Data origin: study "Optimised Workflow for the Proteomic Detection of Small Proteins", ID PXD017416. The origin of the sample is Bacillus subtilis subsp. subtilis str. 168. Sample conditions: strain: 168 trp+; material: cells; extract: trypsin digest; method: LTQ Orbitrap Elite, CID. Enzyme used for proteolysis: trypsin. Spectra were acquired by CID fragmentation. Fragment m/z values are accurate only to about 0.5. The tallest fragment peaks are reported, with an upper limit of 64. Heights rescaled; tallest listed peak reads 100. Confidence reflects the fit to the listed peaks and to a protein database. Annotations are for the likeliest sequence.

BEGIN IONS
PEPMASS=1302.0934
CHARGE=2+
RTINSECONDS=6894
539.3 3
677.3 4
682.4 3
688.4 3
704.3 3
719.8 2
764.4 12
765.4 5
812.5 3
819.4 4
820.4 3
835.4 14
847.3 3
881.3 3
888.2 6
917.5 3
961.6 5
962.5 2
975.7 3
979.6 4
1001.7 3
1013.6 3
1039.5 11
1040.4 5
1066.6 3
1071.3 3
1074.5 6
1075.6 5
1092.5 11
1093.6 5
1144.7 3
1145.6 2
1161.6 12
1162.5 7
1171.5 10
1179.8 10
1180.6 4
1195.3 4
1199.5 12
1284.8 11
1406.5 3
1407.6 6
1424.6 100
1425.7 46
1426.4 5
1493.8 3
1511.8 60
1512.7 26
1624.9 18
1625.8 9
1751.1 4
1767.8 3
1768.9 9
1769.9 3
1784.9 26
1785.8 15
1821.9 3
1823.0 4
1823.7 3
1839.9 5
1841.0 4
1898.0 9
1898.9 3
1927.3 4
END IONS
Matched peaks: 677.3 (y6), 764.4 (y7 +S), 835.4 (y8 +A), 1039.5 (y10 +GF), 1199.5 (y11 +C(cam)), 1424.6 (y13 +PQ), 1511.8 (y14 +S), 1624.9 (y15 +L), 1784.9 (y16 +C(cam)), 1898.0 (y17 +L), 1013.6 (y18(2+) +Q), 1171.5 (y21(2+) +SLD), 819.4 (b7), 979.6 (b8 +C(cam)), 1092.5 (b9 +L), 1179.8 (b10 +S), 1768.9 (b15), 1839.9 (b16 +A), 1407.6 (y13-17), 1493.8 (y14-18), 1767.8 (y16-17), 688.4 (b6-18), 961.6 (b8-18), 1074.5 (b9-18), 1161.6 (b10-18), 1821.9 (b16-18), 765.4 (y7+i), 1040.4 (y10+i), 1093.6 (b9+i), 1162.5 (b10-18+i), 1180.6 (b10+i), 1425.7 (y13+i), 1512.7 (y14+i), 1625.8 (y15+i), 1769.9 (b15+i), 1785.8 (y16+i), 1841.0 (b16+i)
First choice: YVSLDQLC(cam)LSPQC(cam)GFASTEEGNK, 99%
PTMs: carbamidomethylation on C8 and carbamidomethylation on C13
Chemical formula: C110H171N29O40S2
Mass error: +1.6 ppm
Explained intensity: 83%
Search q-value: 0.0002
Protein match: Uncharacterized protein YxjG (yxjG, P42318)
Protein positions: 334-356
Taxon: Bacillus subtilis
Residues the ladder does not order: Y1-V2, S3-D5, P11-Q12, G14-F15, T18-K23